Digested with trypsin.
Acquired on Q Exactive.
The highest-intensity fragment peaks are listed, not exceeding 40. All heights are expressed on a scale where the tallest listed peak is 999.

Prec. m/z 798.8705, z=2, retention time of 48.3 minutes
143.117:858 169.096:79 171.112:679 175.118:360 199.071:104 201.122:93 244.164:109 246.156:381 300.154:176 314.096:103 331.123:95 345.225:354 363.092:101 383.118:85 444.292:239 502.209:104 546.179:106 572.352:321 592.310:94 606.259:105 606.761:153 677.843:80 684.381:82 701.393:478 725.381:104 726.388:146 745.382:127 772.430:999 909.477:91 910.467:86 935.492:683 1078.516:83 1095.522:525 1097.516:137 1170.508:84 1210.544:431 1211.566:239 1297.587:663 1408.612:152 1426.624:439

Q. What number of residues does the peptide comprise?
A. 14 residues long.

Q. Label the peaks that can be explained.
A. y1+ at 175.118; y2+ at 246.156; y3+ at 345.225; y4+ at 444.292; y5+ at 572.352; y6+ at 701.393; y7+ at 772.430; y8+ at 935.492; y9+ at 1095.522; y10+ at 1210.544; y11+ at 1297.587; y12+ at 1426.624; b2+ at 171.112; b3+ at 300.154; b5+ at 502.209; y12-H2O+ at 1408.612; a2+ at 143.117

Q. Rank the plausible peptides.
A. {"AVESDC[Carbamidomethyl]YAEQVVAR": "99%"}

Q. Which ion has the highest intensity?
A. It is y7+ at m/z 772.430: the last 7 residues (AEQVVAR), charge 1+.

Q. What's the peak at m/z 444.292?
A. Ion y4+ is the peak at m/z 444.292: the last 4 residues (VVAR), charge 1+.

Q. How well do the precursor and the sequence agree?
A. The calculated m/z comes out at 798.8698, for an error of +0.9 ppm.